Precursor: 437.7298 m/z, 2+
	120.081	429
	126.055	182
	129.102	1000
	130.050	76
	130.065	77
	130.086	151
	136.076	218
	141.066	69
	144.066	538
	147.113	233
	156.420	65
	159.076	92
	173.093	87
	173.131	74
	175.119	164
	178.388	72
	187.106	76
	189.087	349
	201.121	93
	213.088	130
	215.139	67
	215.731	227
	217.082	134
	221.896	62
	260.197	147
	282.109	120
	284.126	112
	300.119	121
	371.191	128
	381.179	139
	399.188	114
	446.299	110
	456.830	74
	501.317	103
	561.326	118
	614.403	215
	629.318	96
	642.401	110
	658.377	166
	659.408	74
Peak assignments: 147.113 [y1 +K]; 260.197 [y2 +I]; 446.299 [y4 +SV]; 561.326 [y5 +D]; 658.377 [y6 +P]; 217.082 [b2 +DT]; 129.102 [y1-H2O]; 130.086 [y1-NH3]; 215.139 [y4-NH3++]; 189.087 [a2]; 282.109 [int PDS-H2O]; 300.119 [int PDS]; 399.188 [int PDSV]
Candidate sequences:
#1 DTPDSVIK - 0.99
Mods: none; Molecular formula: C37H63N9O15; Calculated monoisotopic mass: 873.4444 Da; Backbone bonds with an ion: 5 of 7

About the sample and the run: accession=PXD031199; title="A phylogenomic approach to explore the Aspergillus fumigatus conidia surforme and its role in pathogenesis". Sample details: material: conidial surface peptides (trypsin shaving); medium: potato dextrose agar. Proteolysis: trypsin. Instrument for these spectra: Q Exactive HF.